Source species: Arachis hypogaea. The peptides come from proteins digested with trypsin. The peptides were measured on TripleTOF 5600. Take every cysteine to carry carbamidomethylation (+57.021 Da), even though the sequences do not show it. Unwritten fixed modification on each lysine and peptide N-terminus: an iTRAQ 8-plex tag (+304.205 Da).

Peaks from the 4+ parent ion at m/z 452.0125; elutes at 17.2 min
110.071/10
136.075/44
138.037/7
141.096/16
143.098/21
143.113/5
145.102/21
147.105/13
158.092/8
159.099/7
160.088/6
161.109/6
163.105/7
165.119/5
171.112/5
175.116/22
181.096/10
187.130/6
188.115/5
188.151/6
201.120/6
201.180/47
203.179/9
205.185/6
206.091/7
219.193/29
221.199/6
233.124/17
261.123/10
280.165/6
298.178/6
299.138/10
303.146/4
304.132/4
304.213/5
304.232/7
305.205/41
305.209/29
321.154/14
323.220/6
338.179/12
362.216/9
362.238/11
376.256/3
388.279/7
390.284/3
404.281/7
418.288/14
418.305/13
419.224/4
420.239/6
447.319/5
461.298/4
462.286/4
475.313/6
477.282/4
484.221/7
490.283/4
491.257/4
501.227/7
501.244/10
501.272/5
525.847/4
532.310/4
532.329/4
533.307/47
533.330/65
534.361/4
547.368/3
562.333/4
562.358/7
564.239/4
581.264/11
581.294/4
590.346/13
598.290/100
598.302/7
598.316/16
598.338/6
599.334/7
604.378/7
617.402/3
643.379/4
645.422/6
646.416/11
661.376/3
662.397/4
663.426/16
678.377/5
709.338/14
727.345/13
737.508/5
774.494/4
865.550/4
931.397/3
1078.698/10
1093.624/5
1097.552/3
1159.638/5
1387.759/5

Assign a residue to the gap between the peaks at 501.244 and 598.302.
The distance between the peaks is 97.058, which fits the residue mass of proline (P), 97.053.

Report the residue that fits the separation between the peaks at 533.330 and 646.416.
Here the gap is 113.086, a match for leucine or isoleucine (L/I) with its residue mass of 113.084.

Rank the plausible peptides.
LDLKEPYYR
Confidence in the match: 0.99
Next best: -

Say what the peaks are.
immonium Y at 136.075 | y1-NH3 at 158.092 | y1 at 175.116 | y2-NH3 at 321.154 | y2 at 338.179 | b1 at 418.305 | y3-NH3 at 484.221 | y3 at 501.244 | b2 at 533.330 | y4-NH3 at 581.264 | y4 at 598.302 | b5++ at 604.378 | b3 at 646.416 | y5-H2O at 709.338 | y5 at 727.345 | b4 at 1078.698 | y6 at 1159.638 | y8 at 1387.759

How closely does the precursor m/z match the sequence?
The calculated value is m/z 452.0159, and the resulting error is -7.5 ppm.